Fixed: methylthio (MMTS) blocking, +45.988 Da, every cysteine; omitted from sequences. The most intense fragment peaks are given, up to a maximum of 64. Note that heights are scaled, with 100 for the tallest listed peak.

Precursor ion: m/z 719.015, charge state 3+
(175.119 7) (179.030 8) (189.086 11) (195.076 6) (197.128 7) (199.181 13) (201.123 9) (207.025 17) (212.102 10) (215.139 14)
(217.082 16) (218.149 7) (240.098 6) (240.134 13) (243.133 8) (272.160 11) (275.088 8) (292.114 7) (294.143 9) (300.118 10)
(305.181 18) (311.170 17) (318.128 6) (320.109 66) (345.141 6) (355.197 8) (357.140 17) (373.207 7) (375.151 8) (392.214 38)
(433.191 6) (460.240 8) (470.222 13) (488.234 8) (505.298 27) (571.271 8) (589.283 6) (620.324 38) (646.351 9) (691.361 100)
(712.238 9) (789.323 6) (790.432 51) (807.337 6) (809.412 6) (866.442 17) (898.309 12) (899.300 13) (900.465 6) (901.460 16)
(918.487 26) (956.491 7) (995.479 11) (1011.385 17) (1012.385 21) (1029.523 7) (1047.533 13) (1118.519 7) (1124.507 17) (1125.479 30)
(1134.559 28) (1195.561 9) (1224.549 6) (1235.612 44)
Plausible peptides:
- GCIISETGITSEQVADISSAK 99%
PTMs: only the fixed ones
Chemical formula: C88H151N23O35S2
Theoretical neutral mass: 2154.0184 Da
Backbone bonds with an ion: 15 of 20
Species: Saccharomyces cerevisiae
Order taken from the database: G1-C2, S5-G8, A20-K21
Fragment ions: 179.030 = a2+, 189.086 = internal TS, 197.128 = internal IT-H2O, 201.123 = y2-NH3+, 207.025 = b2+, 215.139 = internal IT, 217.082 = internal SE, 218.149 = y2+, 272.160 = internal TGI, 292.114 = a3+, 300.118 = internal SET-H2O, 305.181 = y3+, 318.128 = internal SET, 320.109 = b3+, 345.141 = internal SEQ, 373.207 = internal TGIT, 375.151 = internal SETG, 392.214 = y4+, 433.191 = b4+, 505.298 = y5+, 620.324 = y6+, 691.361 = y7+, 789.323 = b8-H2O+, 790.432 = y8+, 807.337 = b8+, 901.460 = y9-NH3+, 918.487 = y9+, 1029.523 = y10-H2O+, 1047.533 = y10+, 1134.559 = y11+, 1235.612 = y12+

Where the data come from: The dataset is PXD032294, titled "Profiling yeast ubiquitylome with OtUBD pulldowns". The sample analysed here came from Saccharomyces cerevisiae. Yeast grown in YPD to mid-log phase and lysed by cryogrinding with NEM. Lysate was native or urea-denatured, then pulled down with OtUBD or control resin and eluted with glycine pH 2.5. Proteins were MMTS-alkylated, trypsin-digested and analysed by LC-MS/MS on a Q Exactive. Sample details: material: whole cell lysate, affinity pulldown eluate; medium: YPD; time: mid-exponential phase. The protein sample was treated with trypsin for digestion. Analysis was carried out on Q Exactive.